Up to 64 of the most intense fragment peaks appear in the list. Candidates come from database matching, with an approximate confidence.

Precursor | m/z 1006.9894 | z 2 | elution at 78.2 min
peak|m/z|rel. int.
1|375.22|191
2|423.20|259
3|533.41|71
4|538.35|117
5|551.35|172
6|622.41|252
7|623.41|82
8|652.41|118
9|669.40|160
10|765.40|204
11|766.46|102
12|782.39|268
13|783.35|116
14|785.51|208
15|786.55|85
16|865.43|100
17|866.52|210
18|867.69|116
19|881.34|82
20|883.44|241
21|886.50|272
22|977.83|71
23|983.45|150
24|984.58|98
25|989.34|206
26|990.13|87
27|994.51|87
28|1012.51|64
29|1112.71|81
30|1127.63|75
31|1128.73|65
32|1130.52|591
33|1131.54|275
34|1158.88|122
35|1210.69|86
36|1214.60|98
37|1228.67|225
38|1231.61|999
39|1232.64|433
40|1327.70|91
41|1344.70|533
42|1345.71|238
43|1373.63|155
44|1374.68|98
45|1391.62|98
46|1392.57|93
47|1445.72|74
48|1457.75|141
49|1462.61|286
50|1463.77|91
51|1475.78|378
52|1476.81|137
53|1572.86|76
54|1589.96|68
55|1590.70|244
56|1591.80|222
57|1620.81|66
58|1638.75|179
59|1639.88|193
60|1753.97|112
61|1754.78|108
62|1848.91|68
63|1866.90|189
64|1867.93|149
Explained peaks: 375.22 [b3], 423.20 [y3], 533.41 [y4-H2O], 538.35 [b4], 551.35 [y4], 622.41 [y5], 623.41 [y5 13C], 652.41 [b5-NH3], 669.40 [b5], 765.40 [b6-NH3], 766.46 [b6-NH3 13C], 782.39 [b6], 783.35 [b6 13C], 785.51 [y6], 786.55 [y6 13C], 865.43 [b7-H2O], 866.52 [b7-NH3], 867.69 [b7-NH3 13C], 883.44 [b7], 886.50 [y7], 994.51 [b8-H2O], 1012.51 [b8], 1127.63 [b9], 1128.73 [b9 13C], 1130.52 [y9], 1131.54 [y9 13C], 1214.60 [y10-NH3], 1228.67 [b10], 1231.61 [y10], 1232.64 [y10 13C], 1327.70 [y11-NH3], 1344.70 [y11], 1345.71 [y11 13C], 1373.63 [b11-H2O], 1374.68 [b11-H2O 13C], 1391.62 [b11], 1392.57 [b11 13C], 1445.72 [b12-NH3], 1457.75 [y12-H2O], 1462.61 [b12], 1463.77 [b12 13C], 1475.78 [y12], 1476.81 [y12 13C], 1572.86 [b13-H2O], 1590.70 [b13], 1591.80 [b13 13C], 1620.81 [y13-H2O], 1638.75 [y13], 1639.88 [y13 13C], 1848.91 [b15-H2O], 1866.90 [b15], 1867.93 [b15 13C]
Match: NFLYMLTEDTYAQYLK
Assignment confidence: 0.99
Also possible: none found
Formula: C94H137N19O28S; Taxon: Butyrivibrio fibrisolvens

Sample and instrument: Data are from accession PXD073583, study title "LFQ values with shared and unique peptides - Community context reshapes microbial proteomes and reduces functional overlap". Recorded for this sample: medium: YCFA medium. The protease used was trypsin. Fragmented by CID. Expect fragment mass errors of up to 0.5 m/z.